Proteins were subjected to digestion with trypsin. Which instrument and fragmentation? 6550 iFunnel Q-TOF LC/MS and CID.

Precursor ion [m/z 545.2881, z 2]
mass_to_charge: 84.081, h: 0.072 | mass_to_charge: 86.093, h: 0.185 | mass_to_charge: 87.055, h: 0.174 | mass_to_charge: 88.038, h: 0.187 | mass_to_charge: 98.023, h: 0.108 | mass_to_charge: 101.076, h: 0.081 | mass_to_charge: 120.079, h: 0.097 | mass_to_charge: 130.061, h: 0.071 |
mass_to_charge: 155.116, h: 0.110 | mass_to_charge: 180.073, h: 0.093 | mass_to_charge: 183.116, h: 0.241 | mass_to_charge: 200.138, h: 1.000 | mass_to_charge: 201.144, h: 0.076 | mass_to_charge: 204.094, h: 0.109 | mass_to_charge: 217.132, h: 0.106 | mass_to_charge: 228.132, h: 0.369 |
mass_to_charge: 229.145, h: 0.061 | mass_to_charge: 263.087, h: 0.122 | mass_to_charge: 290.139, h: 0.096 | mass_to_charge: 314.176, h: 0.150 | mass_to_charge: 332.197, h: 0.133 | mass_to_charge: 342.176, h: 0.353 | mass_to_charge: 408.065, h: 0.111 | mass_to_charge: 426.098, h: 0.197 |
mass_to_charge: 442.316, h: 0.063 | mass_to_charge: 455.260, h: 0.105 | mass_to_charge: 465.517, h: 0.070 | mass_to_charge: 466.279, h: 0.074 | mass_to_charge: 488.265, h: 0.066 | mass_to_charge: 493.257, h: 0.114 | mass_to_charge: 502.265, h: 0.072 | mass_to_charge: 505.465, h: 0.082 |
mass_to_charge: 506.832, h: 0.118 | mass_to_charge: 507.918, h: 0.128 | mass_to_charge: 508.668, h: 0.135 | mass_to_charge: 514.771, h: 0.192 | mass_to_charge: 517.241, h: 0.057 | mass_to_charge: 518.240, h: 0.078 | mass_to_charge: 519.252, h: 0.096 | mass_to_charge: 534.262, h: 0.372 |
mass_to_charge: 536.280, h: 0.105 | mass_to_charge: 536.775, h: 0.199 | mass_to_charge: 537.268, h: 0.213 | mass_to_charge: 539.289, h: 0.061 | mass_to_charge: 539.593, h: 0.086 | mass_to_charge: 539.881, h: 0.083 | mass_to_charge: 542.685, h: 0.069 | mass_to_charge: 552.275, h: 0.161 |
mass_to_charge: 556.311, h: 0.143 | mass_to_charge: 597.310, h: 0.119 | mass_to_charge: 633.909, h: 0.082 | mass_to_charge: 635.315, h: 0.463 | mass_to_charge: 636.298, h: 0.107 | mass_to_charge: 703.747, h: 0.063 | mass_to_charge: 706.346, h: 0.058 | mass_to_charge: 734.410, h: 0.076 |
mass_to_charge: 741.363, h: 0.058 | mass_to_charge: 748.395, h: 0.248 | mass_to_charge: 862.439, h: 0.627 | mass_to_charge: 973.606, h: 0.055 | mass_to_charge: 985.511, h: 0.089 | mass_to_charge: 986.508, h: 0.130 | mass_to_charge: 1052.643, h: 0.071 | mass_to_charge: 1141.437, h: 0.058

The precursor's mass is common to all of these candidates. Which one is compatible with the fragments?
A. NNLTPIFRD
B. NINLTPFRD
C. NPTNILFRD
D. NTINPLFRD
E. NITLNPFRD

B, namely NINLTPFRD. Number of matched b and y ions: 3 for A, 9 for B, 2 for C, 1 for D and 5 for E.

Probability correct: 99%
Explained peaks:
ion	m/z
y(4)	534.262
y(5)	635.315
y(6)	748.395
y(7)	862.439
y(8)++	488.265
b(2)	228.132
b(3)	342.176
b(4)	455.260
b(5)	556.311
y(4)-NH3	517.241
a(1)	87.055
a(2)	200.138
parent-H2O++	536.280
parent-NH3++	536.775
D immonium	88.038
F immonium	120.079